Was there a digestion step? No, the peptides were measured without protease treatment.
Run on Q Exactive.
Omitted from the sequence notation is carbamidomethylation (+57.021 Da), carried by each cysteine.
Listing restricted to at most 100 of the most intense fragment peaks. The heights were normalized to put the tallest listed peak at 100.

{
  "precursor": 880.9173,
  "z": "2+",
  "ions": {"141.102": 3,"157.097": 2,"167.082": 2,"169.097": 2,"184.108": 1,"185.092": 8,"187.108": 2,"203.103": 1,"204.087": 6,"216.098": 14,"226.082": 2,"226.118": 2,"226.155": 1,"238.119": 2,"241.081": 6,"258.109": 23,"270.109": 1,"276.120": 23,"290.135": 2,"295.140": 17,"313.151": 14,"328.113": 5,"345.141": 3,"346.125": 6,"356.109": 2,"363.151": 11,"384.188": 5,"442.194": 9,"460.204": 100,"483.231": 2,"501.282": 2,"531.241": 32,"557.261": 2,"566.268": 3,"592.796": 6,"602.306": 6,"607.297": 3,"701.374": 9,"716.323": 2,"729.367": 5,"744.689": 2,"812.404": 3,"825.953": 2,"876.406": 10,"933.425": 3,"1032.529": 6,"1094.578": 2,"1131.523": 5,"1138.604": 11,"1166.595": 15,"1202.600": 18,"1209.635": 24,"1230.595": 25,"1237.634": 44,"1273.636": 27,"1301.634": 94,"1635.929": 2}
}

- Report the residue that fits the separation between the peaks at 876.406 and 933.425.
  Observed 57.019, residue mass 57.021, matched to glycine (G).

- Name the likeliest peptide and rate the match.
  1. GPDGRFVM(ox)GPTVAPSQE (confidence 95%)

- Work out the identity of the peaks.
  int. AP-CO 141.102; int. PS-CO 157.097; int. PS-H2O 167.082; int. AP 169.097; int. PS 185.092; int. SQ 216.098; y2-H2O 258.109; b3 270.109; y2 276.120; int. PSQ-H2O 295.140; int. PSQ 313.151; y3-H2O 345.141; y3-NH3 346.125; y3 363.151; int. APSQ 384.188; y4-H2O 442.194; y4 460.204; b5 483.231; y5 531.241; b11-H2O++ 557.261; b11++ 566.268; a7 701.374; b7 729.367; b8-CH4SO 812.404; b8 876.406; b9 933.425; b11 1131.523; b12-CH4SO 1166.595; a12 1202.600; b12 1230.595; b13-CH4SO 1237.634; a13 1273.636; b13 1301.634

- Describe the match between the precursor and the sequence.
  Theory gives m/z 880.9172; the error is then +0.1 ppm.

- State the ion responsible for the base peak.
  The annotation at m/z 460.204 is y4, which stands for the last 4 residues (PSQE), charge 1+.